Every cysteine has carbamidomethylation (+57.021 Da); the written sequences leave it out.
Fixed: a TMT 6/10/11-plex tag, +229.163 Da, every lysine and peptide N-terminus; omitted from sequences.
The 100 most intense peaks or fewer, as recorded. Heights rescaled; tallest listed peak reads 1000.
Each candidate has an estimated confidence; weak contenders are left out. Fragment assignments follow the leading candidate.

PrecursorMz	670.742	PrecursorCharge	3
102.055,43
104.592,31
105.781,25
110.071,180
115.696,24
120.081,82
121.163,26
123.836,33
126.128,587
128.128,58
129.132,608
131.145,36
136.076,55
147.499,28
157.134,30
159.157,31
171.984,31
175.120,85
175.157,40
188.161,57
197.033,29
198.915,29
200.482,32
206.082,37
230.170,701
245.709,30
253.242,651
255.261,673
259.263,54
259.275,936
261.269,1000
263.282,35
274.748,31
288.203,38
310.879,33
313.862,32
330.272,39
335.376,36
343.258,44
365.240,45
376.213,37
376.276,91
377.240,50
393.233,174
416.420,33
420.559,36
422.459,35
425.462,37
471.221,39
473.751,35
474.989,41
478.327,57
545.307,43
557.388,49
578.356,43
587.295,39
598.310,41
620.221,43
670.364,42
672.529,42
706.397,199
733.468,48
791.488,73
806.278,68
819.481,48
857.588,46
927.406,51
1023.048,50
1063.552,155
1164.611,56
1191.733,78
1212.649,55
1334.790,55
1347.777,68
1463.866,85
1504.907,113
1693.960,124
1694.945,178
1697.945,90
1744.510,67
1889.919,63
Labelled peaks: intact tag 230.17; reporter 129.13; reporter 126.13; b4 706.40; b1 393.23; b7 1063.55; y9 1504.91; y1 376.28; y6 1191.73; a5 791.49; reporter 128.13; a2 478.33; imm(Y) 136.08; b5 819.48; a1 365.24; imm(E) 102.06; reporter 131.15
Best candidate: YIAELEDTLKK
Conf.: 90%
Alternatives: none close
Mods: only the fixed ones; Matched intensity: 33%; Bonds covered: 6 of 10; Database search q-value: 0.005; Species: Mytilus galloprovincialis; Neutral mass: 2009.204 Da

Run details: The sample derives from Mytilus galloprovincialis. Recorded for this sample: run type: fraction series; material: gills; mixed conditions: control, solvent control (acetone) and TDCPP 10 µg/L at 7 and 28 days; extract: high pH reversed-phase peptide fraction; fraction: fraction 5. Protease used: trypsin. Instrument | LTQ Orbitrap Elite.